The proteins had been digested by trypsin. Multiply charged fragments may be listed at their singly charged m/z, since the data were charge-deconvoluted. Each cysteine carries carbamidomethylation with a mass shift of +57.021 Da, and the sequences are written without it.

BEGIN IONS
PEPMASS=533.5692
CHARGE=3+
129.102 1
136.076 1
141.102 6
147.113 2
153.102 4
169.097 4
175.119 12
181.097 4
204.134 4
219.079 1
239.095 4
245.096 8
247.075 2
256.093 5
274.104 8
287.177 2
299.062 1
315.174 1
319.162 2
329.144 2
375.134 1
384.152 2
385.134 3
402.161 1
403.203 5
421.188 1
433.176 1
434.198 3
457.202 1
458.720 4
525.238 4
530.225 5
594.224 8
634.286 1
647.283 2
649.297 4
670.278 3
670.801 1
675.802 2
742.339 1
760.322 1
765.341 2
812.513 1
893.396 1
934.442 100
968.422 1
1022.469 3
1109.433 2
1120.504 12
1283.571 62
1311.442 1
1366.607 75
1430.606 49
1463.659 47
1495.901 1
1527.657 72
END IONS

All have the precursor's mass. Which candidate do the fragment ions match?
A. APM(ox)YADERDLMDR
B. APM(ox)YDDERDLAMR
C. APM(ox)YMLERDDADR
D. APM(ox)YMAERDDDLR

A

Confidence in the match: 0.99
Peaks accounted for:
- y7, 934.44
- y11-CH4SO, 1366.61
- y12, 1527.66
- y10, 1283.57
- y11, 1430.61
- y12-CH4SO, 1463.66
- y1, 175.12
- y9, 1120.50
- int PM(ox), 245.10
- int PM(ox)YAD, 594.22
- a2, 141.10
- y6²⁺, 403.20
- b2, 169.10
- y5, 649.30
- y8²⁺, 525.24
- y7-H2O²⁺, 458.72
- int MD, 247.08
- y3, 421.19
- int MD-CO, 219.08
- immonium Y, 136.08